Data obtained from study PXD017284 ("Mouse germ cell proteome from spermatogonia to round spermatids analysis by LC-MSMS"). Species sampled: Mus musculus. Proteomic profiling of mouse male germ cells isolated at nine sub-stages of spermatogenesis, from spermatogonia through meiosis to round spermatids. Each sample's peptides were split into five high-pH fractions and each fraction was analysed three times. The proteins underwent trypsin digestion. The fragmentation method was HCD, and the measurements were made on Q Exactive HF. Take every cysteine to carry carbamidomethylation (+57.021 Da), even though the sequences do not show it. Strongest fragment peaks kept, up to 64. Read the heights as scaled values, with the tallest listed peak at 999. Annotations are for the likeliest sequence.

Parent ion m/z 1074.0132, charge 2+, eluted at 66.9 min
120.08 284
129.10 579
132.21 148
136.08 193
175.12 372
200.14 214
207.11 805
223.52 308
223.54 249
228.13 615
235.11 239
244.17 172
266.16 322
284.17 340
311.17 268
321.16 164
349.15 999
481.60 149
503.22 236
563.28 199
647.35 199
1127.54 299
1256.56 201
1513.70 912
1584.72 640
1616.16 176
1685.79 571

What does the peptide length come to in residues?
The peptide has 19 residues.

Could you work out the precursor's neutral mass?
2146.012 Da, the result of (m/z minus 1.00728) times 2.

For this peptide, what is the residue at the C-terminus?
Lysine (K)

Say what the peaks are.
b3 (349.15); y13 (1513.70); a2 (207.11); b15-NH3 (1584.72); internal NL (228.13); y1-H2O (129.10); y15 (1685.79); y2 (284.17); y2-H2O (266.16); y9 (1127.54); F immonium (120.08); b2 (235.11); internal NL-CO (200.14); y10 (1256.56); y5 (647.35); b5 (563.28); Y immonium (136.08); a3 (321.16)

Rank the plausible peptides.
SFNLTAGSLESTEYTYVHK
Reliability: 0.99